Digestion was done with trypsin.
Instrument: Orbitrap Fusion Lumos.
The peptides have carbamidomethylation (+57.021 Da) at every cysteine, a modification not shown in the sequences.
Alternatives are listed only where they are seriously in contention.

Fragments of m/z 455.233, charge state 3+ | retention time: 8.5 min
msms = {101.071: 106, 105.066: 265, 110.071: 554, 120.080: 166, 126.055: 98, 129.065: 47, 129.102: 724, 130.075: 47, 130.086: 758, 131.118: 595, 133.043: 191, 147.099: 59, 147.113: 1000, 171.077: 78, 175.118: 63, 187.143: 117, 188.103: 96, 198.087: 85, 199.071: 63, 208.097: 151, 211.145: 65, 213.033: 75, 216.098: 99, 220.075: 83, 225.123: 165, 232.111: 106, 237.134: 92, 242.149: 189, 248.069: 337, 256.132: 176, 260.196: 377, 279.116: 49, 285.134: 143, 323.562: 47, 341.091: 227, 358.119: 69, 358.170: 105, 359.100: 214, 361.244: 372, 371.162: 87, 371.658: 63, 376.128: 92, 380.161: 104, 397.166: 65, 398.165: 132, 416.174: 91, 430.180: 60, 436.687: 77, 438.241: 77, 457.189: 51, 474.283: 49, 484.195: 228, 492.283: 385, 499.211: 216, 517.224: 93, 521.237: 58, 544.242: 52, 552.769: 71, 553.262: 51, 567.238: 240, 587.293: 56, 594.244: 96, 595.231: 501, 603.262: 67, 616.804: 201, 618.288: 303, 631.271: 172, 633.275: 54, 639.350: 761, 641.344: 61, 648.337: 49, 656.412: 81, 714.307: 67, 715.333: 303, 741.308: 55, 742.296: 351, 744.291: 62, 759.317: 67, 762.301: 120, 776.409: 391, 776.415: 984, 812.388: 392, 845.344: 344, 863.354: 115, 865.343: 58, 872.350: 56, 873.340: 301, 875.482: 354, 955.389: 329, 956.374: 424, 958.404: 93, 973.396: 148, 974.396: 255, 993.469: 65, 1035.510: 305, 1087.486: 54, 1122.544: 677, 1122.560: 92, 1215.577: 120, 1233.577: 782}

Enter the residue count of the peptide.
The peptide is 11 residues long.

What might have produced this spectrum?
IQSCVHFMTLK
How sure: 99%
Next best: -

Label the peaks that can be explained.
{"147.113": "y1", "776.415": "y6", "1233.577": "y10-NH3", "639.350": "y5", "130.086": "y1-NH3", "129.102": "y1-H2O", "1122.544": "y9", "110.071": "imm H", "492.283": "y4", "260.196": "y2", "361.244": "y3", "875.482": "y7", "248.069": "int(SC)", "1035.510": "y8", "484.195": "int(SCVH)", "616.804": "y10-H2O²⁺", "133.043": "imm C(cam)", "242.149": "b2", "120.080": "imm F", "225.123": "b2-NH3", "285.134": "int(HF)", "101.071": "imm Q", "380.161": "int(FMT)", "216.098": "int(QS)", "188.103": "int(QS-CO)", "517.224": "int(HFMT)", "237.134": "int(VH)", "376.128": "int(QSC)", "416.174": "int(HFM)", "198.087": "int(QS-H2O)", "220.075": "int(SC-CO)", "438.241": "y7²⁺", "552.769": "y9-H2O²⁺", "358.119": "int(QSC-H2O)", "397.166": "int(CVH)", "544.242": "b9-NH3²⁺", "553.262": "y9-NH3²⁺", "279.116": "int(FM)"}

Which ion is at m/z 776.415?
m/z 776.415 is y6: the last 6 residues (HFMTLK), charge 1+.

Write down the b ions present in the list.
b2.

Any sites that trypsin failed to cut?
There are none.

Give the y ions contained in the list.
y1, y2, y3, y4, y5, y6, y7, y8 and y9.